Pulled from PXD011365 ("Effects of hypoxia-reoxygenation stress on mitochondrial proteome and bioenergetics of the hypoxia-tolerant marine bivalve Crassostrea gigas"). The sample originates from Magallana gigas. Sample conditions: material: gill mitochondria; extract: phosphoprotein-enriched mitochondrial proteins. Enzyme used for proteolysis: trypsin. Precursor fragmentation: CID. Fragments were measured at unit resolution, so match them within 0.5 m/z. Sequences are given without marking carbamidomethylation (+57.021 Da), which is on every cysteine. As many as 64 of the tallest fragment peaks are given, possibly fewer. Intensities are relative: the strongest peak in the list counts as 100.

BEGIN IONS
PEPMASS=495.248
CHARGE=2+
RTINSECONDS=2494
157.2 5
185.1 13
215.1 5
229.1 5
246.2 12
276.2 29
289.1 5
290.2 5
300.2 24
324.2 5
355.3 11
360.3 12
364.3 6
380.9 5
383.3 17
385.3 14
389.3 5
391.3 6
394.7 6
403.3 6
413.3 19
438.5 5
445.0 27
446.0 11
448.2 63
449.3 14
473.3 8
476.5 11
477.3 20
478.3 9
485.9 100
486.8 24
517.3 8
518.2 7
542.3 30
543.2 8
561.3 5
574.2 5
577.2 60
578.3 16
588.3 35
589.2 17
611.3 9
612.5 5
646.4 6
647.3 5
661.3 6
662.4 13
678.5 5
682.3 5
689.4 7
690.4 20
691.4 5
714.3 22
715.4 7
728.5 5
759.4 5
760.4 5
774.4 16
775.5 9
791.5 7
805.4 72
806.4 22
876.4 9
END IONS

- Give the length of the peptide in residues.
  The peptide is 9 residues long.

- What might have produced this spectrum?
  LADLEGDTR (confident, 99%)

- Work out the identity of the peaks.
  185.1 b2
276.2 y2
289.1 y5^2
300.2 b3
391.3 y3
403.3 y7^2
413.3 b4
448.2 y4
449.3 y4 isotope
485.9 precursor-H2O^2
542.3 b5
543.2 b5 isotope
577.2 y5
578.3 y5 isotope
690.4 y6
691.4 y6 isotope
714.3 b7
715.4 b7 isotope
805.4 y7
806.4 y7 isotope
876.4 y8

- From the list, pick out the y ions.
  y2, y3, y4, y5, y6, y7 and y8.

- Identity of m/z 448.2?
  At m/z 448.2: y4, corresponding to the last 4 residues (GDTR), charge 1+.

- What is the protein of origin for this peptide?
  Nuclear migration protein nudC (A0A8W8JP01), residues 283 to 291 (other genes whose proteins hold it: 1).

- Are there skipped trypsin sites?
  Zero missed sites.